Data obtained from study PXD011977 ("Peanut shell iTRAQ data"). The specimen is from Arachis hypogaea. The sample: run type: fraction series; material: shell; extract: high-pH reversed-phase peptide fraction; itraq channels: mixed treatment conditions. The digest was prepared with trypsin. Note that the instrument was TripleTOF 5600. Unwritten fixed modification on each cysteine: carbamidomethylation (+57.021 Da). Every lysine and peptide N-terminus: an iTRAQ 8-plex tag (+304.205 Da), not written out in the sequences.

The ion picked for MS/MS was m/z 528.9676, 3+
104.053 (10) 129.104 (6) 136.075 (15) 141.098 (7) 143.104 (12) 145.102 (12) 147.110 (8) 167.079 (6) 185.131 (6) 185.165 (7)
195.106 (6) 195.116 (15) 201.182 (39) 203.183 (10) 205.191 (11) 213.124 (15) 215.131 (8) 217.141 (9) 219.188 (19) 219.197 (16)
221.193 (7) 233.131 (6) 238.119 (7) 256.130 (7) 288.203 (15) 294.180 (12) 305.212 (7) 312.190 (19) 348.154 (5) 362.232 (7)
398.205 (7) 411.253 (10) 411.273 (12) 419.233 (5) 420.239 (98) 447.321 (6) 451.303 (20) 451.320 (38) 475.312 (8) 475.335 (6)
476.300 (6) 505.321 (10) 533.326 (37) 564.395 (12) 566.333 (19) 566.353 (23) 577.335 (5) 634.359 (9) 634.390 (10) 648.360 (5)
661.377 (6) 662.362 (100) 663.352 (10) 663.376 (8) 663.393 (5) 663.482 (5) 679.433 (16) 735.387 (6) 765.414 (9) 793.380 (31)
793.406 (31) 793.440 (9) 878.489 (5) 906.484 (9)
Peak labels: {"451.320": "y1 +K", "566.353": "y2 +D", "679.433": "y3 +L", "420.239": "b1 +D", "533.326": "b2 +L", "662.362": "b3 +E", "793.406": "b4 +M", "906.484": "b5 +L", "505.321": "a2", "634.359": "a3", "765.414": "a4", "878.489": "a5", "104.053": "immonium M", "305.212": "cleaved tag", "663.376": "b3 13C"}
Leading candidate: DLEMLLDK, probability 99%
Modifications: only the fixed ones
Precursor mass error: -15.4 ppm
Bonds covered: 7 of 7
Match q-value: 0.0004
Residues the ladder does not order: none